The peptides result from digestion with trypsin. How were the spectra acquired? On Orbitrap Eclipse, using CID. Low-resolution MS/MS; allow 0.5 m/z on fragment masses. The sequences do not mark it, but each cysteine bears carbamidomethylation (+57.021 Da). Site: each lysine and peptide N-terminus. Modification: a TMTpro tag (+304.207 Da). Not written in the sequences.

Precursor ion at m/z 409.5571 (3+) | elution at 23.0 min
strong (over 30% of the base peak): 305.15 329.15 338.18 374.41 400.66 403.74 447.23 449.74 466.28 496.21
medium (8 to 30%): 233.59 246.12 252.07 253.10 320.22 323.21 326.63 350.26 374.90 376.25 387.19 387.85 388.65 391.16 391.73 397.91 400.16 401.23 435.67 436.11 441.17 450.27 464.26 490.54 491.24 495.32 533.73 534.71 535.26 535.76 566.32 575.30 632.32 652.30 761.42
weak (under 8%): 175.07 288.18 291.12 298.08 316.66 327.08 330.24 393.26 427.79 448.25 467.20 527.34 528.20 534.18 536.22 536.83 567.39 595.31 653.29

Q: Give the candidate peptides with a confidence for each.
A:
1) AAQGEHPGR: very strong, 99%

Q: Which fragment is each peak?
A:
175.07  y1
233.59  y4^2+
298.08  y5^2+
316.66  b4^2+
326.63  y6^2+
329.15  y3
376.25  b1
391.16  y7^2+
403.74  precursor-18^3+
447.23  b2
448.25  b2 isotope
449.74  b6^2+
466.28  y4
467.20  y4 isotope
575.30  b3
595.31  y5
632.32  b4
652.30  y6
653.29  y6 isotope
761.42  b5